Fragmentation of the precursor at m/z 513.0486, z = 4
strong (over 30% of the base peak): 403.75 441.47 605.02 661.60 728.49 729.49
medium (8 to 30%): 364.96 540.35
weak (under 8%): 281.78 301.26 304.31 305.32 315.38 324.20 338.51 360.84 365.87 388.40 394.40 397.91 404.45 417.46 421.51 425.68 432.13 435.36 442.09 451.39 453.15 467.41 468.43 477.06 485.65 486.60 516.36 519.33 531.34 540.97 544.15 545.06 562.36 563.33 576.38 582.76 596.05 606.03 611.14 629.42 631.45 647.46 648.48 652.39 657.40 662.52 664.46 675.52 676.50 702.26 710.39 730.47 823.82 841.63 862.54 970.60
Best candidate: [+304.2054]-VDGAK[+304.2054]ELPDVLER, secure, 99%
Calculated mass: 2048.1727 Da
Matched intensity: 65%
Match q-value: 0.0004
Protein match: Prolyl endopeptidase (Prep, O70196)
Measured neutral mass: 2048.165 Da
Stretches of unproven order: D2-G3, D9-V10, L11-R13
Ion assignments: 605.02 [b6^2+]; 728.49 [y6]; 661.60 [b7^2+]; 729.49 [y6 isotope]; 364.96 [y6^2+]; 540.35 [b5^2+]; 576.38 [b3]; 647.46 [b4]; 421.51 [y7^2+]; 404.45 [b1]; 631.45 [y5]; 841.63 [y7]; 417.46 [y3]; 970.60 [y8]; 648.48 [b4 isotope]

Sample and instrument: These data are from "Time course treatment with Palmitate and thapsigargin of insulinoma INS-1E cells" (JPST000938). Source species: Rattus rattus. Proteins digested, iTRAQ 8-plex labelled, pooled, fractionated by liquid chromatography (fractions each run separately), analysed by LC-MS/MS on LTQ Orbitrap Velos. The sample: material: INS-1E insulinoma cells; strain: INS-1E. Digested with trypsin. MS instrument: LTQ Orbitrap Velos | fragmentation: CID. Expect fragment mass errors of up to 0.5 m/z.